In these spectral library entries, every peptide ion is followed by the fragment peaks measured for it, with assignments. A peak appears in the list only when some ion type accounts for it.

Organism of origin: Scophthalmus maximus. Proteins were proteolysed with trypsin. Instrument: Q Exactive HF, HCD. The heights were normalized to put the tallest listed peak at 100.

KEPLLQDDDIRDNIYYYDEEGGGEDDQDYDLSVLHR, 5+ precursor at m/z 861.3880
- 136.08 | 100 Imm-Y
- 175.12 | 16 y_1
- 187.07 | 4 internal EG
- 217.08 | 5 internal DE-CO
- 240.13 | 5 b_2-H2O
- 241.08 | 5 internal EE-H2O
- 245.08 | 14 internal DE
- 259.09 | 5 internal EE
- 279.10 | 10 internal YD
- 299.14 | 6 internal YY-CO
- 312.18 | 11 y_2
- 327.13 | 4 internal YY
- 374.12 | 5 internal DEE
- 408.14 | 7 internal YDE
- 425.26 | 15 y_3
- 442.16 | 8 internal YYD
- 524.33 | 5 y_4
- 605.22 | 3 internal YYYD
- 611.36 | 15 y_5
- 623.31 | 4 y_10 2+
- 680.83 | 7 y_11 2+
- 724.45 | 12 y_6
- 738.35 | 13 y_12 2+
- 776.88 | 11 b_13 2+
- 802.87 | 5 y_13 2+
- 803.37 | 5 y_13 2+ isotope
- 831.37 | 16 y_14 2+
- 833.43 | 45 b_14 2+
- 839.47 | 12 y_7
- 851.38 | 3 y_15-NH3 2+
- 879.38 | 4 y_16-H2O 2+
- 888.40 | 77 y_16 2+
- 906.45 | 4 b_15-NH3 2+
- 914.96 | 59 b_15 2+
- 943.92 | 8 y_17-H2O 2+
- 944.42 | 11 y_17-H2O 2+ isotope
- 952.92 | 22 y_17 2+
- 987.99 | 3 b_16-NH3 2+
- 996.49 | 61 b_16 2+
- 1002.54 | 10 y_8
- 1008.44 | 8 y_18-H2O 2+
- 1017.44 | 11 y_18 2+
- 1054.51 | 7 b_9
- 1065.95 | 4 y_19-H2O 2+
- 1074.96 | 15 y_19 2+
- 1078.03 | 19 b_17 2+
- 1117.56 | 11 y_9
- 1135.54 | 28 b_18 2+
- 1156.49 | 6 y_20 2+
- 1200.06 | 19 b_19 2+
- 1245.62 | 7 y_10
Confidence: confident

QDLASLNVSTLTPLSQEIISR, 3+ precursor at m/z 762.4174
- 175.12 | 10 y_1
- 244.09 | 8 b_2
- 340.15 | 5 b_3-NH3
- 375.23 | 5 y_3
- 521.80 | 28 y_9 2+
- 725.35 | 5 b_7-NH3
- 742.38 | 11 b_7
- 745.43 | 8 y_6
- 756.40 | 6 p-H2O 3+
- 820.46 | 6 y_15-H2O 2+
- 824.42 | 9 b_8-NH3
- 832.45 | 20 y_7
- 841.44 | 7 b_8
- 910.47 | 7 b_9-H2O
- 928.49 | 6 b_9
- 956.01 | 6 y_18-H2O 2+
- 1011.51 | 14 b_10-H2O
- 1042.59 | 100 y_9
- 1143.64 | 22 y_10
Confidence: confident

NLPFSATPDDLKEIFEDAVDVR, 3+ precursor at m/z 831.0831
- 120.08 | 67 Imm-F
- 143.12 | 8 internal AV-CO
- 171.11 | 6 internal AV
- 175.12 | 16 y_1
- 200.14 | 100 a_2
- 201.12 | 6 internal DL-CO
- 217.13 | 38 internal PF-CO
- 228.13 | 34 b_2
- 229.12 | 6 internal DL
- 245.13 | 30 internal PF
- 274.19 | 63 y_2
- 325.19 | 6 b_3
- 332.16 | 14 internal PFS
- 403.20 | 9 internal PFSA
- 441.20 | 6 internal PDDL
- 488.28 | 6 y_4
- 504.25 | 16 internal PFSAT
- 559.32 | 20 y_5
- 674.35 | 17 y_6
- 717.38 | 11 y_12 2+
- 755.38 | 50 y_20 3+
- 803.39 | 19 y_7
- 880.94 | 42 y_15 2+
- 881.44 | 52 y_15 2+ isotope
- 931.46 | 18 y_16 2+
- 950.46 | 30 y_8
- 966.99 | 11 y_17 2+
- 967.50 | 22 y_17 2+ isotope
- 1001.49 | 10 y_18-H2O 2+
- 1010.50 | 62 y_18 2+
- 1063.54 | 15 y_9
- 1084.04 | 33 y_19 2+
- 1132.56 | 91 y_20 2+
- 1192.59 | 18 y_10
- 1320.68 | 7 y_11
- 1760.87 | 12 y_15
Confidence: confident

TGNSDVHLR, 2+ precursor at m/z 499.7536
- 110.07 | 86 Imm-H
- 131.08 | 35 a_2
- 159.08 | 58 b_2
- 175.12 | 95 y_1
- 273.12 | 14 b_3
- 288.20 | 40 y_2
- 363.70 | 22 y_6 2+
- 403.69 | 14 b_8-H2O 2+
- 412.21 | 22 y_7-NH3 2+
- 420.72 | 43 y_7 2+
- 425.26 | 66 y_3
- 449.23 | 44 y_8 2+
- 490.75 | 100 p-H2O 2+
- 524.33 | 59 y_4
- 639.36 | 63 y_5
- 726.39 | 96 y_6
- 823.41 | 23 y_7-NH3
- 840.43 | 66 y_7
- 880.44 | 23 y_8-NH3
- 897.46 | 39 y_8
Confidence: confident

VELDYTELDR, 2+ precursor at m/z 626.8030
- 136.08 | 18 Imm-Y
- 175.12 | 18 y_1
- 201.12 | 100 a_2
- 229.12 | 47 b_2
- 342.20 | 3 b_3
- 403.23 | 4 y_3
- 457.23 | 4 b_4
- 532.27 | 8 y_4
- 633.32 | 16 y_5
- 796.39 | 25 y_6
- 911.41 | 36 y_7
- 1024.50 | 52 y_8
- 1153.55 | 11 y_9
Confidence: probable

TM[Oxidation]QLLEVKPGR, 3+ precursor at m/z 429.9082
- 129.11 | 5 Imm-R
- 165.10 | 10 y_3 2+
- 175.12 | 27 y_1
- 185.09 | 18 b_2-CH4SO
- 229.15 | 7 y_4 2+
- 232.14 | 5 y_2
- 249.09 | 15 b_2
- 278.68 | 18 y_5 2+
- 312.17 | 5 y_3-NH3
- 329.19 | 100 y_3
- 334.20 | 7 y_6-H2O 2+
- 343.21 | 5 y_6 2+
- 355.23 | 5 internal QLL
- 377.15 | 6 b_3
- 389.19 | 9 internal M[Oxidation]QL
- 396.23 | 7 y_10 3+
- 399.75 | 19 y_7 2+
- 408.58 | 22 p-CH4SO 3+
- 456.29 | 18 y_8 2+
- 457.29 | 27 y_4
- 490.23 | 7 b_4
- 511.31 | 31 y_9-H2O 2+
- 511.81 | 57 y_9-NH3 2+
- 520.32 | 27 y_9 2+
- 556.36 | 27 y_5
- 561.83 | 10 y_10-CH4SO 2+
- 593.83 | 13 y_10 2+
- 603.32 | 6 b_5
- 685.40 | 31 y_6
- 798.48 | 27 y_7
- 911.57 | 6 y_8
Confidence: confident